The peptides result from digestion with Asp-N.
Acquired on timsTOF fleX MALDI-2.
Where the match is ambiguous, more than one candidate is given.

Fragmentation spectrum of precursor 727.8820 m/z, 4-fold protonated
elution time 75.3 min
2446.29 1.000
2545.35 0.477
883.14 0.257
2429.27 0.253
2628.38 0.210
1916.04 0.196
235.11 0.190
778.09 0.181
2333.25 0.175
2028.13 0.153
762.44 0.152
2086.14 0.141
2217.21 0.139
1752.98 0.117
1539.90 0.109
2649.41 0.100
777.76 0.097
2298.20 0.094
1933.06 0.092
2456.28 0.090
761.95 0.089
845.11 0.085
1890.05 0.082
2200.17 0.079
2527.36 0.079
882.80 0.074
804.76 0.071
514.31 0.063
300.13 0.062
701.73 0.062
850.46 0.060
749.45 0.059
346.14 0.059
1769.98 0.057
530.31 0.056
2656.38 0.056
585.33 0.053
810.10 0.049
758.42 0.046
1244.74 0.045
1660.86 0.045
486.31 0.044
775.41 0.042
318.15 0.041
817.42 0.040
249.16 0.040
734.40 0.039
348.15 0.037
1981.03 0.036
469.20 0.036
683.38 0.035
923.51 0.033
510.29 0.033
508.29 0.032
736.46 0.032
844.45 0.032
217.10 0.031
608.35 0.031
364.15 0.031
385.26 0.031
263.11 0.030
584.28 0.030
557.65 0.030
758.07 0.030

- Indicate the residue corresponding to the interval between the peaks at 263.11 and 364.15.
  A residue mass of 101.05, that of threonine (T), matches the observed gap of 101.04.

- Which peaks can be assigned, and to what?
  385.26,y3
486.31,y4
762.44,y6
1539.90,y13
1769.98,y15
1933.06,y16
701.73,y18+++
2217.21,y19
777.76,y20+++
2446.29,y21
2545.35,y22
882.80,y23+++
263.11,b2
364.15,b3
761.95,y13-NH3++
1752.98,y15-NH3
1916.04,y16-NH3
2028.13,y17-H2O
2086.14,y18-NH3
2200.17,y19-NH3
2429.27,y21-NH3
2527.36,y22-H2O
2628.38,y23-H2O
346.14,b3-H2O
235.11,a2
778.09,y20+++ isotope

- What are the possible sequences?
  DFTVDNNGLYTEPRPIGTRYLTRPL [99%]

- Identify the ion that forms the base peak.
  m/z 2446.29 = y21; the last 21 residues (DNNGLYTEPRPIGTRYLTRPL), charge 1+.

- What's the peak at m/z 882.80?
  m/z 882.80: y23+++, the last 23 residues (TVDNNGLYTEPRPIGTRYLTRPL), charge 3+.

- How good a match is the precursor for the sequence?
  By calculation the m/z is 727.8793, which means an error of +3.8 ppm.